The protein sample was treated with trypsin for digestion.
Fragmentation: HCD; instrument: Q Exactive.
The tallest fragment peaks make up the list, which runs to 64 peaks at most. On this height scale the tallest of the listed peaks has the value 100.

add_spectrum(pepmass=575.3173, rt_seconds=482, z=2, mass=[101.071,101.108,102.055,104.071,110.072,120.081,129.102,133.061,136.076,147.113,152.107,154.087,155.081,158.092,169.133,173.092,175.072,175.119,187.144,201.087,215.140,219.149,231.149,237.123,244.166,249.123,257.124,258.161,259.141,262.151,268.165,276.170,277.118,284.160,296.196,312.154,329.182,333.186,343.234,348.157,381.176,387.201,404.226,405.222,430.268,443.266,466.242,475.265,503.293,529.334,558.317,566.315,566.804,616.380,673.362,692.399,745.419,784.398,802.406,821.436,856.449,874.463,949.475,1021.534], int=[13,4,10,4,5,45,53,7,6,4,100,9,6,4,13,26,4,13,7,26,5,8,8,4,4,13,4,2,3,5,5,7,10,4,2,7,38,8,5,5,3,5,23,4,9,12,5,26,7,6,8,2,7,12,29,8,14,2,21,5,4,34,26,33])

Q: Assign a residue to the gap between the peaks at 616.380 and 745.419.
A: The peaks are 129.039 apart, matching glutamate (E) with residue mass 129.043.

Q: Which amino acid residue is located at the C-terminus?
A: R (arginine).

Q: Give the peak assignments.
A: 101.071 is imm Q; 101.108 is a1; 102.055 is imm E; 120.081 is imm F; 158.092 is y1-NH3; 175.119 is y1; 258.161 is b2-H2O; 259.141 is b2-NH3; 276.170 is b2; 329.182 is internal VQT; 387.201 is b3-H2O; 404.226 is y3; 503.293 is y4; 566.315 is p-H2O(2+); 566.804 is p-NH3(2+); 616.380 is y5; 745.419 is y6; 856.449 is b7-H2O; 874.463 is b7; 1021.534 is y8

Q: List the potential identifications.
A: KFEELVQTR
Est. probability: 0.99

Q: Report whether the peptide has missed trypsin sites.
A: 1, C-terminal to K1.

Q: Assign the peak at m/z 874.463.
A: You are looking at b7 at m/z 874.463, which corresponds to the first 7 residues (KFEELVQ), charge 1+.

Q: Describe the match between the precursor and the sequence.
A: The deviation from the calculated m/z of 575.3168 is +0.9 ppm.

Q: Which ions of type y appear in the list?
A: y1, y3, y4, y5, y6 and y8.